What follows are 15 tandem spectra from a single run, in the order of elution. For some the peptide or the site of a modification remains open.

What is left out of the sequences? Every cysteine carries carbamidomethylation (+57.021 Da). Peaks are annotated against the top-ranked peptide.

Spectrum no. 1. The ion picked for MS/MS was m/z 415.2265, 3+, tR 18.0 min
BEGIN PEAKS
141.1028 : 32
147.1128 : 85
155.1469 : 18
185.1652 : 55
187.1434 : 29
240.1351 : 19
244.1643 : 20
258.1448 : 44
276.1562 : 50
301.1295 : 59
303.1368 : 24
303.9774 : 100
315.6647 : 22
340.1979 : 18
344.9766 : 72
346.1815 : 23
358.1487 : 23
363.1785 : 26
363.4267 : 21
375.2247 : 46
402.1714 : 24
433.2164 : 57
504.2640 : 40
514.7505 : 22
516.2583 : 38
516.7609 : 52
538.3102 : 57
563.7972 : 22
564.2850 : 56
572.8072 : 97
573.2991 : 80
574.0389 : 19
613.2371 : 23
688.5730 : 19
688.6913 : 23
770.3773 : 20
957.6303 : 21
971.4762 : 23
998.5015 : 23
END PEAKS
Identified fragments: 572.8072 = y9^2+, 147.1128 = y1, 564.2850 = y9-NH3^2+, 185.1652 = a2, 276.1562 = y2, 375.2247 = y3, 258.1448 = y2-H2O, 504.2640 = y4, 516.2583 = y8^2+, 563.7972 = y9-H2O^2+
First choice: VLRNEQEVEK
Reliability: 99%
PTMs: none | Backbone bonds with an ion: 6 of 9

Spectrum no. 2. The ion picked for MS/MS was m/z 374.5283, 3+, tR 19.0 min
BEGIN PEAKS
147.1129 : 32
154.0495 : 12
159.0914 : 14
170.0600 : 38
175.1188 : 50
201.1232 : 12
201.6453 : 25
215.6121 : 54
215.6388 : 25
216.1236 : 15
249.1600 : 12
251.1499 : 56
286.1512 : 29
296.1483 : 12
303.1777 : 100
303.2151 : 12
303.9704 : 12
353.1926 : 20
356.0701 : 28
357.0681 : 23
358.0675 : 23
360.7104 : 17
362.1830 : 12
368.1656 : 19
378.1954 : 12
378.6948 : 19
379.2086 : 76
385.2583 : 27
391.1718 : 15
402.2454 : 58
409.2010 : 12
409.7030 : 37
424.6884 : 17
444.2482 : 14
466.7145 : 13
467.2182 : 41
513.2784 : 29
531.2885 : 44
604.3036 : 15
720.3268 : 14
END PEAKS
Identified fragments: 303.1777 = y2, 379.2086 = b3, 402.2454 = y3, 251.1499 = b2, 175.1188 = y1, 531.2885 = y4, 513.2784 = y4-H2O, 286.1512 = y2-NH3, 720.3268 = b6, 362.1830 = b3-NH3, 296.1483 = b5^2+
First choice: LHQPDEVQR
Reliability: 99%
PTMs: none | Backbone bonds with an ion: 6 of 8

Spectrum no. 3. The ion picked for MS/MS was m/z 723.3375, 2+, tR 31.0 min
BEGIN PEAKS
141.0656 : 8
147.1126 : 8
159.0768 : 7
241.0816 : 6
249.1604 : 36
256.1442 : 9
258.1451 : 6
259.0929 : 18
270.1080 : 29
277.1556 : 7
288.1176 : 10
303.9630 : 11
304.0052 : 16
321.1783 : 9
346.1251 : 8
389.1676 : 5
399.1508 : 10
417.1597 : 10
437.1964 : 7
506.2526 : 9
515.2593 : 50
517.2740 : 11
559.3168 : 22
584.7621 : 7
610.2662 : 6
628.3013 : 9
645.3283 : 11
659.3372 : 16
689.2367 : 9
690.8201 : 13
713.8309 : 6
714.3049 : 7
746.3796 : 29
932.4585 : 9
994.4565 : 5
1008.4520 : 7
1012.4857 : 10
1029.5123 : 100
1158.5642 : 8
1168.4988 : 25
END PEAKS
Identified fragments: 1029.5123 = y8, 515.2593 = y8^2+, 746.3796 = y6, 270.1080 = b3-H2O, 259.0929 = int. EE, 645.3283 = y5, 517.2740 = y4, 288.1176 = b3, 399.1508 = b4-H2O, 1012.4857 = y8-NH3, 417.1597 = b4, 506.2526 = y8-H2O^2+, 932.4585 = y7, 628.3013 = y5-NH3, 346.1251 = int. SEE, 147.1126 = y1, 141.0656 = b2-H2O, 1158.5642 = y9, 159.0768 = b2, 241.0816 = int. EE-H2O, 258.1451 = y2-NH3, 389.1676 = a4
First choice: ASEEPWTQNQQK
Reliability: 99%
PTMs: none | Backbone bonds with an ion: 8 of 11

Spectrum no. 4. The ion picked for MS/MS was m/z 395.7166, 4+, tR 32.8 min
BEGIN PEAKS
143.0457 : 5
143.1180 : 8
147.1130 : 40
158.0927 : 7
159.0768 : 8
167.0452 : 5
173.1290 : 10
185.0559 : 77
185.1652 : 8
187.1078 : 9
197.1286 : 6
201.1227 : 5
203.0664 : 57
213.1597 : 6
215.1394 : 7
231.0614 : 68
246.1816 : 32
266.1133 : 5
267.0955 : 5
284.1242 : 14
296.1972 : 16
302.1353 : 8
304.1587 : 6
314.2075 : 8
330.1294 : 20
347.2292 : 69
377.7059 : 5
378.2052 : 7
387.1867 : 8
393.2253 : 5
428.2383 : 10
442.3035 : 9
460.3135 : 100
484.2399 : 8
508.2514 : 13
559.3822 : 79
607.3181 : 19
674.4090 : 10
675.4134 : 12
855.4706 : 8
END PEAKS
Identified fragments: 147.1130 = y1, 428.2383 = y7^2+, 387.1867 = b4, 855.4706 = y7, 484.2399 = b5, 215.1394 = b2, 197.1286 = b2-H2O
First choice: LTGDPAAVTNDIHKK
Reliability: 90%
PTMs: none | Backbone bonds with an ion: 5 of 14

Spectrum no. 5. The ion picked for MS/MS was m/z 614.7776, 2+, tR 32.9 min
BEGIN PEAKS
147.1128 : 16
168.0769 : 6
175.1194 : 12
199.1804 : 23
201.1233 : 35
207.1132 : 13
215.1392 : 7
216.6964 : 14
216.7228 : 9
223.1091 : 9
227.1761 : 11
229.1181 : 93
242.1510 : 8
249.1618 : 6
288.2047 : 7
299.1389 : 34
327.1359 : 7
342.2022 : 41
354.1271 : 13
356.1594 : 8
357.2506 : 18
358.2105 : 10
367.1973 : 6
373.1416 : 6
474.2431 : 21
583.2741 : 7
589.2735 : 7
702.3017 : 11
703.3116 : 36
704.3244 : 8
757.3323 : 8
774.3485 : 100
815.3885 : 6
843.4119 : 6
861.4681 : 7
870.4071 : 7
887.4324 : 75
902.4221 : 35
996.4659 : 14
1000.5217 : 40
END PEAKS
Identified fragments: 902.4221 = y8, 299.1389 = a2, 147.1128 = y1, 702.3017 = y6, 358.2105 = y3, 327.1359 = b2, 815.3885 = y7
First choice: YYSIDDNPNK
Reliability: 90%
PTMs: none | Backbone bonds with an ion: 5 of 9
Likely also present: VEIIANDQGNR (2+, m/z 614.82): 175.1194 = y1, 229.1181 = b2, 342.2022 = b3, 474.2431 = y4, 589.2735 = y5, 703.3116 = y6, 774.3485 = y7, 887.4324 = y8, 1000.5217 = y9

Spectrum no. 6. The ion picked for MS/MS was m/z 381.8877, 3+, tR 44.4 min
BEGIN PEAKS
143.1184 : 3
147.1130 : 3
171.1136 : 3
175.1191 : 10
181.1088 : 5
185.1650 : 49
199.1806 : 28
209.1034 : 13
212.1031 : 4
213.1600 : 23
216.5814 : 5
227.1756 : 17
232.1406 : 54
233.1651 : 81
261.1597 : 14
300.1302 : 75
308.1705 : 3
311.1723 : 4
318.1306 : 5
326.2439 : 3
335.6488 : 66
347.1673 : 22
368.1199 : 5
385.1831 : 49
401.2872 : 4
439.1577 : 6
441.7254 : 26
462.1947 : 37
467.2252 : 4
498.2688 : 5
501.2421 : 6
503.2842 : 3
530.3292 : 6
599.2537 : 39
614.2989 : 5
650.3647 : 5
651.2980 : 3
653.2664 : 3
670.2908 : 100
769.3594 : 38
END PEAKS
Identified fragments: 175.1191 = y1, 530.3292 = y4, 501.2421 = b4, 401.2872 = y3
First choice: RQESLELIR
Reliability: 90%
PTMs: none | Backbone bonds with an ion: 4 of 8
Likely also present: FLIVAHDDGR (3+, m/z 381.54): 232.1406 = y2, 261.1597 = b2, 347.1673 = y3, 462.1947 = y4, 599.2537 = y5, 670.2908 = y6, 769.3594 = y7

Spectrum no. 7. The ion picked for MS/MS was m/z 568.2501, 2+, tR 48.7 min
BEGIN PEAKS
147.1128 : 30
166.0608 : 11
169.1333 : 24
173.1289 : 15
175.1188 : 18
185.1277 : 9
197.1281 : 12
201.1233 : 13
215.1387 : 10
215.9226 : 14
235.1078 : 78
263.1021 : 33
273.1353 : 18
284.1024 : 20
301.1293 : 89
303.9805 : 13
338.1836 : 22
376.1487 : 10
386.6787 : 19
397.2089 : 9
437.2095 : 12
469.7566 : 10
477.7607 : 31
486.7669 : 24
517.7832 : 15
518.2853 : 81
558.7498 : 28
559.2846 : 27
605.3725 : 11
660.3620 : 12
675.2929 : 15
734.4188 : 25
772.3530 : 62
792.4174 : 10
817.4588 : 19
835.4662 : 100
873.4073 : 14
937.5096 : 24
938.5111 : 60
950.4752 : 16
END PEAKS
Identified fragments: 235.1078 = a2, 772.3530 = y6, 263.1021 = b2, 147.1128 = y1, 386.6787 = y6^2+, 675.2929 = y5, 873.4073 = y7, 437.2095 = y7^2+, 376.1487 = int. PYD, 397.2089 = y3
First choice: DFTPYDYSK
Reliability: 99%
PTMs: none | Backbone bonds with an ion: 5 of 8

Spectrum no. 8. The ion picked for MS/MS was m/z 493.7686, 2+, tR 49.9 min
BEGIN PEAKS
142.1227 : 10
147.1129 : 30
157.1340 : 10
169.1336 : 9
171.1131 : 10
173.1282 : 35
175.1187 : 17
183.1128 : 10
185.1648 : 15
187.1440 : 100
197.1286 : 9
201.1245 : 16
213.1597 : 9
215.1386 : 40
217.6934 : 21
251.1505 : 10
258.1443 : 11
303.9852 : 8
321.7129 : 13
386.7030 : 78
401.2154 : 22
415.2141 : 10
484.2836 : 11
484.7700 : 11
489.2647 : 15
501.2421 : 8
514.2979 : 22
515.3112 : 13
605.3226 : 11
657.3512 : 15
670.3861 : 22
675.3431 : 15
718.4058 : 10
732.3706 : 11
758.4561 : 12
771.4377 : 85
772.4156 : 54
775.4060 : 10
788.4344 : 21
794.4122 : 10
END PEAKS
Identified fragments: 187.1440 = a2, 386.7030 = y7^2+, 215.1386 = b2, 147.1129 = y1, 201.1245 = y2-NH3, 489.2647 = y5, 675.3431 = y6, 484.7700 = precursor-H2O^2+, 197.1286 = b2-H2O
First choice: LTPWEAAAK
Reliability: 98%
PTMs: none | Backbone bonds with an ion: 4 of 8
Likely also present: TLTGVLPER (2+, m/z 493.29): 175.1187 = y1, 401.2154 = y3, 514.2979 = y4, 670.3861 = y6, 771.4377 = y7

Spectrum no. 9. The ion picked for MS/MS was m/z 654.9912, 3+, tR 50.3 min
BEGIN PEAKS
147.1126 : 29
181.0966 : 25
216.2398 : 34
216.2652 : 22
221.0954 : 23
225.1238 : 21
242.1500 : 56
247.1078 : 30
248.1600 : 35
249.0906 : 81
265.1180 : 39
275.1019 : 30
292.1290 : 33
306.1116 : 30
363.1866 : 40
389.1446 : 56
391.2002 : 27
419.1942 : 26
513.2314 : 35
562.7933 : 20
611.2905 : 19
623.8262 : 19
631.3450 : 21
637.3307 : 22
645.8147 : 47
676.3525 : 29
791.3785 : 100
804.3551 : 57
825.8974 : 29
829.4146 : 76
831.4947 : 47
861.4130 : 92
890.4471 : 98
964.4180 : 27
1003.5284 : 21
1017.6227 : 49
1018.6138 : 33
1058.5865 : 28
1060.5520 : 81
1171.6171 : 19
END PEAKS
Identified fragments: 861.4130 = y16^2+, 829.4146 = y16-CH4SO^2+, 242.1500 = b2, 147.1126 = y1, 825.8974 = y15^2+, 225.1238 = b2-NH3, 623.8262 = y11^2+
First choice: LQAADM(+15.99)APSREAEM(+15.99)VLAK
Reliability: 60%
Likely also present: M(+15.99)TGLVDEAIDTK (2+, m/z 654.82): 248.1600 = y2, 249.0906 = b2, 306.1116 = b3, 363.1866 = y3, 419.1942 = b4, 676.3525 = y6, 791.3785 = y7, 890.4471 = y8, 1003.5284 = y9, 1060.5520 = y10

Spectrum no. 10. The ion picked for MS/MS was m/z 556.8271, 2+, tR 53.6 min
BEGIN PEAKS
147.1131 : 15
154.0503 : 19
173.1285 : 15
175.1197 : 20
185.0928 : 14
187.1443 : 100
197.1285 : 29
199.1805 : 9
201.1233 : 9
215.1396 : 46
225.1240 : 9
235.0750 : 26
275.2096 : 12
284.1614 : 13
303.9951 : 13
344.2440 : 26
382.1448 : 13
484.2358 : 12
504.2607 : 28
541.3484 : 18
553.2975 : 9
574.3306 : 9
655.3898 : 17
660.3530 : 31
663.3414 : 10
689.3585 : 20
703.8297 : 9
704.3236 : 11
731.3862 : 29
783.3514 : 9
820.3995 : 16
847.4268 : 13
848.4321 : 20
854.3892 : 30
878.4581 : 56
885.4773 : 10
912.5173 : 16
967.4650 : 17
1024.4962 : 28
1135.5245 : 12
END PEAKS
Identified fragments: 175.1197 = y1, 541.3484 = y5, 655.3898 = y6, 912.5173 = y9, 173.1285 = a2, 201.1233 = b2
First choice: LSSGLNPGLVR
Reliability: 90%
PTMs: none | Backbone bonds with an ion: 4 of 10

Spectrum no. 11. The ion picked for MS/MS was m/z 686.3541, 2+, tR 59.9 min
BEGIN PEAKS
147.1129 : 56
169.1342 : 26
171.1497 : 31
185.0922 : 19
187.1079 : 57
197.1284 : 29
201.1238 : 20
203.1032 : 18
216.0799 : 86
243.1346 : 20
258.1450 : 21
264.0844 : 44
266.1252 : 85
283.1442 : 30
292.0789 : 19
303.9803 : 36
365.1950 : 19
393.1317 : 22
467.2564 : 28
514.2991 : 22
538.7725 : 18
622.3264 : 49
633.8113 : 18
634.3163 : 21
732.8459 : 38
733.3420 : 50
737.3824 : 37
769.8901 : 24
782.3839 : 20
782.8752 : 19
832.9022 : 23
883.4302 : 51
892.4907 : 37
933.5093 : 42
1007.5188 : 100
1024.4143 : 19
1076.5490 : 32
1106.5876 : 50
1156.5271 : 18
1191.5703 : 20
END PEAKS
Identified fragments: 1007.5188 = y8, 266.1252 = b3, 1106.5876 = y9, 622.3264 = y10^2+, 892.4907 = y7, 365.1950 = b4
First choice: GAHVDFSQELIR
Reliability: 90%
PTMs: none | Backbone bonds with an ion: 4 of 11

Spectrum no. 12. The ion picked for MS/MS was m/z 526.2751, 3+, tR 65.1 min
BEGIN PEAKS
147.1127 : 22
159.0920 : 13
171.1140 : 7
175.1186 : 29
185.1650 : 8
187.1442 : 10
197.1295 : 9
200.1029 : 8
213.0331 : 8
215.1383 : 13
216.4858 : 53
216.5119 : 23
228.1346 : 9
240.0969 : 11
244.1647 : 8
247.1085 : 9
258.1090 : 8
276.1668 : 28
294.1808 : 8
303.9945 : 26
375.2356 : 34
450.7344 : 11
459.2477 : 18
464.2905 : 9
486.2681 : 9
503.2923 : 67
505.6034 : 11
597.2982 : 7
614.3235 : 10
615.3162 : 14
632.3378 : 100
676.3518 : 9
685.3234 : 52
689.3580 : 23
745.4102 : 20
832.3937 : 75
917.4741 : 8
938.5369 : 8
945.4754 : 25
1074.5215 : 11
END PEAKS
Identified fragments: 632.3378 = y5, 832.3937 = b7, 503.2923 = y4, 685.3234 = b6, 375.2356 = y3, 175.1186 = y1, 276.1668 = y2, 945.4754 = b8, 689.3580 = y11^2+, 745.4102 = y6, 615.3162 = y5-NH3, 1074.5215 = b9, 240.0969 = int. EQ-H2O, 614.3235 = y5-H2O, 228.1346 = int. QV, 486.2681 = y4-NH3, 258.1090 = int. EQ, 200.1029 = b2
First choice: AQDRVDFLEQVTR
Reliability: 99%
PTMs: none | Backbone bonds with an ion: 8 of 12

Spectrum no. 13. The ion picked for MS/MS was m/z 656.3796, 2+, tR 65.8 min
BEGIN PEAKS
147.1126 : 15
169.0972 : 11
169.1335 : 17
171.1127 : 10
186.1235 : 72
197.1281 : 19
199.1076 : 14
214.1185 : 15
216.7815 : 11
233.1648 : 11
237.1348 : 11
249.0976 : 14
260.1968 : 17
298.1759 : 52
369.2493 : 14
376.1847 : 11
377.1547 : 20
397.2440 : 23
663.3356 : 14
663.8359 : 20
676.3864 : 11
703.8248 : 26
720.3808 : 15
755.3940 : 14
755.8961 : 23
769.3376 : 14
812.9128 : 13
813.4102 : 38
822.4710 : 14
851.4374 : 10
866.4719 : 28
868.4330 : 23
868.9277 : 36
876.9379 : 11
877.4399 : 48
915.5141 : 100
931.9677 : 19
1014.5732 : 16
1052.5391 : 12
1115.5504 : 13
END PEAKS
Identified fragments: 915.5141 = y8, 298.1759 = b3, 397.2440 = b4, 260.1968 = y2, 1014.5732 = y9, 147.1126 = y1, 199.1076 = b2, 369.2493 = a4, 171.1127 = a2
First choice: TPVVPQTLTDIK
Reliability: 90%
PTMs: none | Backbone bonds with an ion: 5 of 11

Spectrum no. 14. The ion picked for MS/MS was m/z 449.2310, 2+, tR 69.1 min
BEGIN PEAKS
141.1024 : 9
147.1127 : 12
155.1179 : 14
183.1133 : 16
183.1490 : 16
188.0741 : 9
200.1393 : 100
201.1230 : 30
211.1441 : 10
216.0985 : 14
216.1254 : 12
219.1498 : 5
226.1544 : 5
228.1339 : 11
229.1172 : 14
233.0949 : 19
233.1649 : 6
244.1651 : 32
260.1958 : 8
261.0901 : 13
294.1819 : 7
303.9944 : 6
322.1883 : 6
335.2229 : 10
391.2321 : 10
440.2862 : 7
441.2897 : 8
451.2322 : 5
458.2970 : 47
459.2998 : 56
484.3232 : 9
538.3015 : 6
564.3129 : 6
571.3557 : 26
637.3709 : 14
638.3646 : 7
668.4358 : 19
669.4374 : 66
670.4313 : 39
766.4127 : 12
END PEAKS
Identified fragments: 244.1651 = y2, 233.0949 = a2, 637.3709 = y5, 261.0901 = b2, 147.1127 = y1, 766.4127 = y6, 391.2321 = y3, 538.3015 = y4, 226.1544 = y2-H2O
First choice: MEVFFPK
Reliability: 99%
PTMs: none | Backbone bonds with an ion: 6 of 6

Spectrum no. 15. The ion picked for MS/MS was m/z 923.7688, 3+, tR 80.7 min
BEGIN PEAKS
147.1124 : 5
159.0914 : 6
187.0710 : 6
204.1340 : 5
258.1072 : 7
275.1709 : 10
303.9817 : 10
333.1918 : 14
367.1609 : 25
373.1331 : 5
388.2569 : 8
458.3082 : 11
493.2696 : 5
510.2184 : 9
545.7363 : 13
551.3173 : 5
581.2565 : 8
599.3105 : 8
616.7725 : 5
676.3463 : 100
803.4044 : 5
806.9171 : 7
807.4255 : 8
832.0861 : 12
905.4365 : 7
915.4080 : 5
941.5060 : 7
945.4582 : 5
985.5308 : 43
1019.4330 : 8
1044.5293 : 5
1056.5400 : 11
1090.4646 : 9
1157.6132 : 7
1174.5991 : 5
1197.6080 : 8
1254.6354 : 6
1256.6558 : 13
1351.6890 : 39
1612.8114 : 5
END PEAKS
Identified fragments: 676.3463 = y13^2+, 985.5308 = y9, 1351.6890 = y13, 367.1609 = int. PGPD, 458.3082 = y4, 1090.4646 = b10, 1019.4330 = b9, 1197.6080 = y11, 599.3105 = y11^2+, 1254.6354 = y12, 493.2696 = y9^2+
First choice: FVDEQEEAAAAAGEPGPDPSEVDGLLR
Reliability: 90%
PTMs: none | Backbone bonds with an ion: 7 of 26
Likely also present: GEADAM(+15.99)SLDGGYLYIAGK (2+, m/z 923.93): 147.1124 = y1, 187.0710 = b2, 204.1340 = y2, 258.1072 = b3, 275.1709 = y3, 373.1331 = b4, 388.2569 = y4, 551.3173 = y5, 941.5060 = y9, 1056.5400 = y10, 1256.6558 = y12

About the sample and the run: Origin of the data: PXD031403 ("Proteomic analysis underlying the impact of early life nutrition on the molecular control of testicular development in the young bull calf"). The sample analysed here came from Bos taurus. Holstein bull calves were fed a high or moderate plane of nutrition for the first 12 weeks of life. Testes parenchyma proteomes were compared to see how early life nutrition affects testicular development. Proteins were digested with trypsin. Instrument used: Q Exactive. Fragmentation used: HCD.